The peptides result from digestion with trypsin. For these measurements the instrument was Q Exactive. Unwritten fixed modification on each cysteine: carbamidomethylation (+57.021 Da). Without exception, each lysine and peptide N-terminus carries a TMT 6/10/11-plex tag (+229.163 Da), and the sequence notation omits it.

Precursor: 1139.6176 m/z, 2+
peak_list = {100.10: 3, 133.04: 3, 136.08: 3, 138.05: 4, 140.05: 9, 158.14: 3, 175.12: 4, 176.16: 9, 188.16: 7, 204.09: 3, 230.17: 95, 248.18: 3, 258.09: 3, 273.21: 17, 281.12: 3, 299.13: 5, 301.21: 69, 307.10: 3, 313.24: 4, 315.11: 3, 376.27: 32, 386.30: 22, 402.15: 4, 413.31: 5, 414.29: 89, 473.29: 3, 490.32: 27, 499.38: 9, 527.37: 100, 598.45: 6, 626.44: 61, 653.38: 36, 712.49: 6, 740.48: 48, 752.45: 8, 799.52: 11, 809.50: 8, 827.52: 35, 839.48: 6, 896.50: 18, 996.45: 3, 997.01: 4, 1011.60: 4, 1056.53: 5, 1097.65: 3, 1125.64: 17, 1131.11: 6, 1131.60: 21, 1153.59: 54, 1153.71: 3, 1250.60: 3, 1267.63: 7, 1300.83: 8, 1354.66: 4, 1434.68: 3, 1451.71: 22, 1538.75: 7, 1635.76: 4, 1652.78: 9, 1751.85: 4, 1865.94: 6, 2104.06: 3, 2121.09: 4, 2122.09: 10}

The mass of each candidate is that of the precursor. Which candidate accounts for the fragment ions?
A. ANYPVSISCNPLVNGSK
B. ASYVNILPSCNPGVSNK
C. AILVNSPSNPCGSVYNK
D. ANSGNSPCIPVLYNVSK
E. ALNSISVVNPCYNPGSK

Option: C; peptide: AILVNSPSNPCGSVYNK. b and y ions matched in the spectrum: 2 for A, 3 for B, 22 for C, 3 for D and 3 for E.

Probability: 99%
Peak annotations: 376.27 (y1) | 490.32 (y2) | 653.38 (y3) | 752.45 (y4) | 839.48 (y5) | 896.50 (y6) | 1056.53 (y7) | 1153.59 (y8) | 1267.63 (y9) | 1354.66 (y10) | 1451.71 (y11) | 1538.75 (y12) | 1652.78 (y13) | 1751.85 (y14) | 301.21 (b1) | 414.29 (b2) | 527.37 (b3) | 626.44 (b4) | 740.48 (b5) | 827.52 (b6) | 1011.60 (b8) | 1125.64 (b9) | 473.29 (y2-NH3) | 1250.60 (y9-NH3) | 1434.68 (y11-NH3) | 1635.76 (y13-NH3) | 809.50 (b6-H2O) | 273.21 (a1) | 386.30 (a2) | 499.38 (a3) | 598.45 (a4) | 712.49 (a5) | 799.52 (a6) | 1097.65 (a9) | 1131.11 (parent-NH3++) | 258.09 (internal PC) | 281.12 (internal NSP-H2O) | 299.13 (internal NSP) | 315.11 (internal PCG) | 402.15 (internal PCGS) | 133.04 (C(cam) immonium) | 136.08 (Y immonium) | 230.17 (intact tag)